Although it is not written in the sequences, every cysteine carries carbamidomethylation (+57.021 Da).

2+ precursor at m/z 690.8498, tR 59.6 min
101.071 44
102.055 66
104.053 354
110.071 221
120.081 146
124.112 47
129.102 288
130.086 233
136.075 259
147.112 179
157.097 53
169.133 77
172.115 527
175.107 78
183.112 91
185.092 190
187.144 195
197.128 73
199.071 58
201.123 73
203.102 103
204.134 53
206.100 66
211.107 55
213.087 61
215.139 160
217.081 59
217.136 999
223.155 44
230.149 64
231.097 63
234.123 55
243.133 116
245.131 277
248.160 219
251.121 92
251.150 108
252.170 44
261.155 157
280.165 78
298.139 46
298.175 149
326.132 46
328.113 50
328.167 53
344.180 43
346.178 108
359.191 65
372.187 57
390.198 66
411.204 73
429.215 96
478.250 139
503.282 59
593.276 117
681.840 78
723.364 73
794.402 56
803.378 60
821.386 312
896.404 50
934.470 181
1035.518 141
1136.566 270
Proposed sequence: MLTTIEVDTETK
Reliability: 0.99
Chemical formula: C58H101N13O23S
Calculated mass: 1379.6854 Da
Precursor mass error: -0.3 ppm
Intensity explained: 65%
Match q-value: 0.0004
Source protein: Small ribosomal subunit protein eS17 (Bma-rps-17, A0A1I9G0F4)
Residues: 97-108
Protein's organism: Brugia malayi
Neutral mass: 1379.685 Da
Residues whose order the peaks leave open: M1-L2, E6-V7, T9-E10
Fragment matches:
101.071 44 ?
102.055 66 imm. E
104.053 354 imm. M
110.071 221 ?
120.081 146 ?
124.112 47 ?
129.102 288 y1-H2O
130.086 233 y1-NH3
136.075 259 ?
147.112 179 y1
157.097 53 ?
169.133 77 ?
172.115 527 ?
175.107 78 internal TT-CO
183.112 91 ?
185.092 190 internal TT-H2O
187.144 195 internal LT-CO
197.128 73 internal LT-H2O
199.071 58 internal DT-H2O
201.123 73 ?
203.102 103 internal TT
204.134 53 ?
206.100 66 ?
211.107 55 ?
213.087 61 internal TE-H2O
215.139 160 internal LT
217.081 59 internal DT
217.136 999 a2
223.155 44 ?
230.149 64 y2-H2O
231.097 63 internal TE
234.123 55 ?
243.133 116 internal IE
245.131 277 b2
248.160 219 y2
251.121 92 ?
251.150 108 ?
252.170 44 ?
261.155 157 ?
280.165 78 ?
298.139 46 ?
298.175 149 ?
326.132 46 ?
328.113 50 ?
328.167 53 b3-H2O
344.180 43 internal TIE
346.178 108 b3
359.191 65 y3-H2O
372.187 57 ?
390.198 66 ?
411.204 73 ?
429.215 96 b4-H2O
478.250 139 y4
503.282 59 ?
593.276 117 y5
681.840 78 parent-H2O(2+)
723.364 73 ?
794.402 56 ?
803.378 60 y7-H2O
821.386 312 y7
896.404 50 ?
934.470 181 y8
1035.518 141 y9
1136.566 270 y10

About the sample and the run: Sampled organism(s): Brugia malayi. Experimental condition: material: microfilariae; time: microfilariae; treatment: PNGase F deglycosylation in 18O water; extract: total tryptic peptides (no enrichment). Digestion of the proteins employed trypsin. Instrument: Q Exactive (fragmentation by HCD).